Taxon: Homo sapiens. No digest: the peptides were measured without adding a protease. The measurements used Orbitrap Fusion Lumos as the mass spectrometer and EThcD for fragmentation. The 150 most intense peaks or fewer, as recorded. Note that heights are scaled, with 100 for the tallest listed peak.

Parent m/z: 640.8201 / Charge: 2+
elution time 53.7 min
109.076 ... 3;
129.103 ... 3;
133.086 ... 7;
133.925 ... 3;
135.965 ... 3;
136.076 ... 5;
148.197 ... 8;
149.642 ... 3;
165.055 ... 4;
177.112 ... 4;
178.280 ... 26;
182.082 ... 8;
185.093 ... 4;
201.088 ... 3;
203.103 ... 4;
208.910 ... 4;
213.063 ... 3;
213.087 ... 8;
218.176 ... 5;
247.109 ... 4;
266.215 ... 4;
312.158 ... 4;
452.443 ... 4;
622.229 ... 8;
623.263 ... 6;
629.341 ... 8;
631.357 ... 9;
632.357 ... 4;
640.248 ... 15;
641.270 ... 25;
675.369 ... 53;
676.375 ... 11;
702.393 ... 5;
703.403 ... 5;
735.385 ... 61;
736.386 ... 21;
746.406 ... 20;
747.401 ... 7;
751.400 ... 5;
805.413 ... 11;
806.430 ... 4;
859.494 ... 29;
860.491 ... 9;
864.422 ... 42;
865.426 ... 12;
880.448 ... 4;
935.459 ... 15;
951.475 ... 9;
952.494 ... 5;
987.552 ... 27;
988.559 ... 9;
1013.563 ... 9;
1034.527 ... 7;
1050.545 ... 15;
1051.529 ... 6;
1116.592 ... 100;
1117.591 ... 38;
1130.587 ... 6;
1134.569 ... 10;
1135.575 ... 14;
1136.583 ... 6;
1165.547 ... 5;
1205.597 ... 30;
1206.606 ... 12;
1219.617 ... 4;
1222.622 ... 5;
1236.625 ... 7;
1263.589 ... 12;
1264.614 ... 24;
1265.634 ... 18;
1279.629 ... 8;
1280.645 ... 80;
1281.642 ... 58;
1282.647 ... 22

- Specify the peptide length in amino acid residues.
  The peptide has 11 residues.

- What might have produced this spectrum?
  ETVAEKALQEY (secure, 99%)

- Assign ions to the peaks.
  182.082 y1+ +Y
751.400 y6+
880.448 y7+ +E
951.475 y8+ +A
1050.545 y9+ +V
735.385 z6+
864.422 z7+ +E
935.459 z8+ +A
1034.527 z9+ +V
1135.575 z10+ +T
675.369 c6+
746.406 c7+ +A
859.494 c8+ +L
987.552 c9+ +Q
1116.592 c10+ +E
1134.569 y10-NH3+
736.386 z6+H+
865.426 z7+H+
1136.583 z10+H+
213.087 b2-H2O+
312.158 b3-H2O+
952.494 b9-H2O+
203.103 a2+
1280.645 parent+
201.088 internal AE
136.076 imm(Y)
676.375 c6+ iso1
860.491 c8+ iso1
988.559 c9+ iso1
1117.591 c10+ iso1
1281.642 parent+ iso1
1282.647 parent+ iso2

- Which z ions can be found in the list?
  z6, z7, z8, z9 and z10.

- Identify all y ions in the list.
  y1, y6, y7, y8 and y9.

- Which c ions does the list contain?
  c6, c7, c8, c9 and c10.

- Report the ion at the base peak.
  That peak, m/z 1116.592, is c10+: the first 10 residues (ETVAEKALQE), charge 1+.